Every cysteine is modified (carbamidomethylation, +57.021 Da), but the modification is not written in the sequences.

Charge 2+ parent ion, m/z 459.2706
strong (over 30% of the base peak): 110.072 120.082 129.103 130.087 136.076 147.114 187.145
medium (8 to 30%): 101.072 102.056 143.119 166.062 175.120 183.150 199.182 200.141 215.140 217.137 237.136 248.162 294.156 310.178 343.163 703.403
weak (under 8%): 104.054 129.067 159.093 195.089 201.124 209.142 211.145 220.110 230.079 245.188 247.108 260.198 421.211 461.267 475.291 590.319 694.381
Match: TLLDNLTK, probability 0.99
Molecular formula: C40H72N10O14
Theoretical neutral mass: 916.5229 Da
Matched intensity: 44%
Bonds covered: 5 of 7
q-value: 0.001
Protein: Vps53p (VPS53, Q5AB78)
Location: 282-289
Order taken from the database: T1-L2, N5-L6
Fragment annotation: 129.103 = y1-H2O, 130.087 = y1-NH3, 147.114 = y1, 187.145 = a2, 215.140 = b2, 248.162 = y2, 343.163 = int. LDN, 475.291 = y4, 590.319 = y5, 703.403 = y6

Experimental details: Origin (species): Candida albicans. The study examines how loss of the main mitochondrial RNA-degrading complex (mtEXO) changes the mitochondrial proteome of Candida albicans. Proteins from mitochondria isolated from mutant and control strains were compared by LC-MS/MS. Conditions of this sample: material: isolated mitochondria; extract: FASP trypsin digest. Digest: trypsin. How were the spectra acquired? On LTQ Orbitrap Elite, using HCD.